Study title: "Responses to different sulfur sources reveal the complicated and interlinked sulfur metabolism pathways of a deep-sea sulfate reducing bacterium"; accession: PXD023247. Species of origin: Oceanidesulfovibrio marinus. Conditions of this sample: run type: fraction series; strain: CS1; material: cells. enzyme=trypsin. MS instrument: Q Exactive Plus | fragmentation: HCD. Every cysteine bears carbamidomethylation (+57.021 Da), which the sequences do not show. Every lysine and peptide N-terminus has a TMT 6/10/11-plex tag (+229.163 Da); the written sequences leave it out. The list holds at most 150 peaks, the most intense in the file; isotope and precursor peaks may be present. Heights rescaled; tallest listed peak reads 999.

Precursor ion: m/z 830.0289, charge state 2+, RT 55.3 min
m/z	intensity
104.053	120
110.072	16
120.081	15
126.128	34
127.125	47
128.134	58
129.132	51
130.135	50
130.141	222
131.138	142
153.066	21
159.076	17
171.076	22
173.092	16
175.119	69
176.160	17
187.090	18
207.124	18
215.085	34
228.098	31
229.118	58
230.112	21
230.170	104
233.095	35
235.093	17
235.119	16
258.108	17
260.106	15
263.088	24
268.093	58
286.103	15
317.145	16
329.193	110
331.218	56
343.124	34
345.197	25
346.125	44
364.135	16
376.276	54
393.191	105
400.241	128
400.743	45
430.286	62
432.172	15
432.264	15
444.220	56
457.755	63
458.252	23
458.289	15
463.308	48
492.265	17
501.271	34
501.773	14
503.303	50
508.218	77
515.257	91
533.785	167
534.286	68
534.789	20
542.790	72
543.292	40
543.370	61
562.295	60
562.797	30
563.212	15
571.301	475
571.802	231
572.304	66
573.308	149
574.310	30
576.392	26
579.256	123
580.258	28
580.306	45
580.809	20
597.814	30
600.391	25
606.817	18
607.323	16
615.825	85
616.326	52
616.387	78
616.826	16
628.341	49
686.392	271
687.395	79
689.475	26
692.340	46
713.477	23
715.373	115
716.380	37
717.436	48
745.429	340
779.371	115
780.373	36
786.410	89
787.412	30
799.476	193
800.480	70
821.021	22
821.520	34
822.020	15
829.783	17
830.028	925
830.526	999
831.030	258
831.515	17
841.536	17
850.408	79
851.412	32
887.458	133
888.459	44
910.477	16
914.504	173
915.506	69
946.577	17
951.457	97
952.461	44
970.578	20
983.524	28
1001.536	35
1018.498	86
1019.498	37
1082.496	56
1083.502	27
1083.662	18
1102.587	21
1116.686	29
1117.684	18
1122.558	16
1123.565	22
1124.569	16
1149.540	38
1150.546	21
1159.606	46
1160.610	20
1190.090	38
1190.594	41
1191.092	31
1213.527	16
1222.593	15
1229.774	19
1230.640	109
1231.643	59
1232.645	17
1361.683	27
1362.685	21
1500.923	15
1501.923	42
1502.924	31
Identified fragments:
830.526,prec 2+ isotope
830.028,prec 2+
831.030,prec 2+ 2nd isotope
130.141,tag reporter
131.138,tag reporter
230.170,cleaved tag
430.286,b2
543.370,b3
128.134,tag reporter
331.218,b1
376.276,y1
129.132,tag reporter
130.135,tag reporter
463.308,y2
127.125,tag reporter
821.520,prec-NH3 2+
126.128,tag reporter
1116.686,y8
576.392,y3
689.475,y4
600.391,b4
713.477,b5
821.021,prec-H2O 2+
970.578,b7
1229.774,y9
1083.662,b8
1117.684,y8 isotope
841.536,b6
946.577,y6
822.020,prec-NH3 2+ isotope
Best match: TVLGLQELLSK (highly likely)
Molecular formula: C70[13C]8H137N15[15N]2O21; Monoisotopic mass: 1658.0384 Da; Cleavages seen: 10 of 10; From protein: Uncharacterized protein (DQK91_15425, A0A6P1ZHL6)